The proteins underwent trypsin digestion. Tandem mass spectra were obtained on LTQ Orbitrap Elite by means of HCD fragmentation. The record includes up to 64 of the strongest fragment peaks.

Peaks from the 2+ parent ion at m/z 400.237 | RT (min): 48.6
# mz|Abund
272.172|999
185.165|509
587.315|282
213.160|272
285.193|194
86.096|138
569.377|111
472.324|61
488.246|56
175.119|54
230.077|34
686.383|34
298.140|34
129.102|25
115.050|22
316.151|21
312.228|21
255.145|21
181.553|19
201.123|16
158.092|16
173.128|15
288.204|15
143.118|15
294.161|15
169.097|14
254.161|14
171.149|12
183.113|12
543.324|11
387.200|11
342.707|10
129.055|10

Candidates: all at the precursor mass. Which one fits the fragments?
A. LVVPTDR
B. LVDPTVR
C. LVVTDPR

Choice C, LVVTDPR. Matches (b and y ions) = 7 for A, 5 for B and 9 for C.

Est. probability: 99%
Matched peaks: 86.096 (immonium L/I), 158.092 (y1-17), 173.128 (internal-VT-28), 175.119 (y1), 183.113 (internal-VT-18), 185.165 (a2), 201.123 (internal-VT), 213.160 (b2), 254.161 (y2-18), 255.145 (y2-17), 272.172 (y2), 294.161 (y5^2), 298.140 (internal-VTD-18), 312.228 (b3), 316.151 (internal-VTD), 387.200 (y3), 488.246 (y4), 587.315 (y5), 686.383 (y6)